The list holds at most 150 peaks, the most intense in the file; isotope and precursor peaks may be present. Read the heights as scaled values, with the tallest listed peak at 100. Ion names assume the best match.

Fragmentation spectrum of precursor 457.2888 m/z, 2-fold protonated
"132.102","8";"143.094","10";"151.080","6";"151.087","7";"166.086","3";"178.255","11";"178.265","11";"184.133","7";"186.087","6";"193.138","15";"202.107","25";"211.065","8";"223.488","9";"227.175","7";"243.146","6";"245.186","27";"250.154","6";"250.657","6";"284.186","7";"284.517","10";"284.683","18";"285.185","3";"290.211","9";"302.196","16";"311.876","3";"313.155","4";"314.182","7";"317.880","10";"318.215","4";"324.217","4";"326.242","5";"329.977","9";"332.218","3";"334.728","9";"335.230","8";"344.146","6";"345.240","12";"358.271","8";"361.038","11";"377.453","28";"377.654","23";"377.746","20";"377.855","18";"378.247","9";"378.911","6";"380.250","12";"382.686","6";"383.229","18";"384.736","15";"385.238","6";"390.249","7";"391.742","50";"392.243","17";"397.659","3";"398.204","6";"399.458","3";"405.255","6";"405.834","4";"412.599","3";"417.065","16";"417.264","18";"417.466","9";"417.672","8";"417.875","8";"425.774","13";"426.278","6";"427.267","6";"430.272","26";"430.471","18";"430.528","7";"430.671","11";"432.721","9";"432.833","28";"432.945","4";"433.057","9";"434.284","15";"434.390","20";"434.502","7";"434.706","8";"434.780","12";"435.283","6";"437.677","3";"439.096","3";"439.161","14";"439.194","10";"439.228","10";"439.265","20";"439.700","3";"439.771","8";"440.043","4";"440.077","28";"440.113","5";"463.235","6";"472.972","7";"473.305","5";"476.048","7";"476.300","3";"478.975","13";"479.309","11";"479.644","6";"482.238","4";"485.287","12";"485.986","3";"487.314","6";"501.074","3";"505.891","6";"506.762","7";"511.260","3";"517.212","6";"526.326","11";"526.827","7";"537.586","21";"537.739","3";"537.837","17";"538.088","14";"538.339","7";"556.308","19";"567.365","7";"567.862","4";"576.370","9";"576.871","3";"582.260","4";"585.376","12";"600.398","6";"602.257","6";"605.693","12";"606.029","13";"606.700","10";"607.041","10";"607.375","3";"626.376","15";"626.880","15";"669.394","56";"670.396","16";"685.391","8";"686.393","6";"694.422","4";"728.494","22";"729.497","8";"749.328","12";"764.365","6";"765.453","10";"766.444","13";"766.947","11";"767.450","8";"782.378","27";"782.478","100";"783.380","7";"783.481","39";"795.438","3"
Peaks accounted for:
132.102 → y1
245.186 → y2
358.271 → y3
487.314 → y4
600.398 → y5
728.494 → y6
186.087 → b2
314.182 → b3
427.267 → b4
556.308 → b5
669.394 → b6
782.478 → b7
391.742 → b7++
227.175 → y2-H2O
765.453 → b7-NH3
383.229 → b7-NH3++
392.243 → b7++ iso1
670.396 → b6 iso1
729.497 → y6 iso1
783.481 → b7 iso1
Rank 1: GQKLEILI 99%
Calculated mass: 912.5644 Da; Error: -1.5 ppm; Matched intensity: 26%; Bonds covered: 6 of 7; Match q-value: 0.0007; Neutral mass: 912.563 Da; Stretches of unproven order: G1-Q2
Probably co-isolated: AAGPTGM[Oxidation]FF, 2+, precursor 457.71. Ions: y1 166.086, y2 313.155, b5 398.204, y4 517.212, b7 602.257, b8 749.328

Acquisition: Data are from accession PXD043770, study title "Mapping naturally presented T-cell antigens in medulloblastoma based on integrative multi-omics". The sample is from Homo sapiens. The sample: material: brain tumor tissue; clinical group: medulloblastoma; extract: HLA class I immunoprecipitation (W6/32). Measurement was carried out with no protease digestion. Spectra from Orbitrap Fusion Lumos, fragmentation method CID.